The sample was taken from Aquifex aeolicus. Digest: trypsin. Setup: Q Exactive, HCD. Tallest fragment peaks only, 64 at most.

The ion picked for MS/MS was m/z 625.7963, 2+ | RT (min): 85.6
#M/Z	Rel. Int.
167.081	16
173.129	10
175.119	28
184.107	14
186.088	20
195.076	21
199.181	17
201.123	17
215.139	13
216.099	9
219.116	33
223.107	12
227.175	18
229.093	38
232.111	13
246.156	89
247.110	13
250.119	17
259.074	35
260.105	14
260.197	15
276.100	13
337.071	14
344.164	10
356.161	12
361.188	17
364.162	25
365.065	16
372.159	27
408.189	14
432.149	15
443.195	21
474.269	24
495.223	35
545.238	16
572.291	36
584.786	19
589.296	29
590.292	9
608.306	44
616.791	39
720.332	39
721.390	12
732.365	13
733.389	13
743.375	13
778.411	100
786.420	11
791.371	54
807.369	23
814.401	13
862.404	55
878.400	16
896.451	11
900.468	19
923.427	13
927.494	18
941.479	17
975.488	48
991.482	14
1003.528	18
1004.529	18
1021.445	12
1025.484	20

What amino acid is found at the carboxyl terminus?
Arginine (R)

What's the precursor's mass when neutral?
The m/z less the proton mass (1.00728), all multiplied by 2, is 1249.578 Da.

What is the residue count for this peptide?
Number of residues: 11.

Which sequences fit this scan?
QM[Oxidation]LAAMDIDAR (99%)

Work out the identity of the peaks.
y1+ 175.12
y2+ 246.16
b2-NH3+ 259.07
b2+ 276.10
y3+ 361.19
b3-NH3+ 372.16
b4-NH3+ 443.20
y4+ 474.27
y5+ 589.30
precursor-H2O++ 616.79
y6+ 720.33
y7+ 791.37
y8+ 862.40
y9+ 975.49

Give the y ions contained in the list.
y1, y2, y3, y4, y5, y6, y7, y8 and y9.

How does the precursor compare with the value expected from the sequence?
Theoretical m/z = 625.7970, thus error = -1.2 ppm.

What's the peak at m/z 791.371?
The peak at m/z 791.371 is y7+: the last 7 residues (AMDIDAR), charge 1+.